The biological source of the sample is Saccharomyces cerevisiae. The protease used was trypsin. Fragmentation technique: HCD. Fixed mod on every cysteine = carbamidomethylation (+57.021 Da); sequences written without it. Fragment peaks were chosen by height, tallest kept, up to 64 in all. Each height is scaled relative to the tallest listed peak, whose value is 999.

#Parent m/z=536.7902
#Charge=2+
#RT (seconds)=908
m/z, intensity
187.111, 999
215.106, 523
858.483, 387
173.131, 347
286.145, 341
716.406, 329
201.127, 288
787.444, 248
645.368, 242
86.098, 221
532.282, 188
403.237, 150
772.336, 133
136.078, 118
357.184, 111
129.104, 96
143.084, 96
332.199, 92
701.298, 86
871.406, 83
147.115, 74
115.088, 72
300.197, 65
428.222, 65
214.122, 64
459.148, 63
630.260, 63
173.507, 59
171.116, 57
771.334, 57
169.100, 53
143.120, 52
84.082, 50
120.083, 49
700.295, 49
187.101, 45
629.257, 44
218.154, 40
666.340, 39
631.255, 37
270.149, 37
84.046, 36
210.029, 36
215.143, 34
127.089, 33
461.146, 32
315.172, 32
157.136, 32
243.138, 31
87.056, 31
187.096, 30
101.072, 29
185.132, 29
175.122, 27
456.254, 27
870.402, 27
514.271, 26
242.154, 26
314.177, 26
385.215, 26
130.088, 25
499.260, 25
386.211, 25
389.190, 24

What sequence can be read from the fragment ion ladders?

Neutral mass 1071.566 Da (precursor m/z 536.7902, 2+).

Starting from water plus a proton (19.018), the y series reads from the C-terminus:
y1 147.115: +128.097 = K
y2 218.154: +71.039 = A
y3 332.199: +114.045 = N
y4 403.237: +71.038 = A
y5 532.282: +129.045 = E
y6 645.368: +113.086 = L/I
y7 716.406: +71.038 = A
y8 787.444: +71.038 = A
y9 858.483: +71.039 = A
From the final y ion to the whole peptide (MH+): 214.09 = a gap that could be D + V

Beginning at a proton (1.007), read the b ions from the N-terminus:
b2 215.106: +214.099 = a gap that could be D + V
b3 286.145: +71.039 = A
b4 357.184: +71.039 = A
b5 428.222: +71.038 = A

The steps fix {214.099}AAALEANAK, where a mass stands for residues that they leave open. L = Leu or Ile.

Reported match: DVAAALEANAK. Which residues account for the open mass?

214.099 = DV (calculated 214.095)
Total: 1071.556 Da calculated, 1071.566 Da from the precursor.

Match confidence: 0.99
Peak labels: 84.046 [imm. E-H2O], 84.082 [imm. K-NH3], 86.098 [imm. L/I], 87.056 [imm. N], 115.088 [int AA-CO], 129.104 [y1-H2O], 130.088 [y1-NH3], 143.084 [int AA], 143.120 [int VA-CO], 147.115 [y1], 157.136 [int AL-CO], 171.116 [int VA], 185.132 [int AL], 187.111 [a2], 201.127 [y2-NH3], 214.122 [int AAA], 215.106 [b2], 215.143 [int LE-CO], 218.154 [y2], 242.154 [int VAA], 243.138 [int LE], 286.145 [b3], 314.177 [int ALE], 315.172 [y3-NH3], 332.199 [y3], 357.184 [b4], 385.215 [int AALE], 386.211 [y4-NH3], 403.237 [y4], 428.222 [b5], 514.271 [y5-H2O], 532.282 [y5], 645.368 [y6], 716.406 [y7], 787.444 [y8], 858.483 [y9]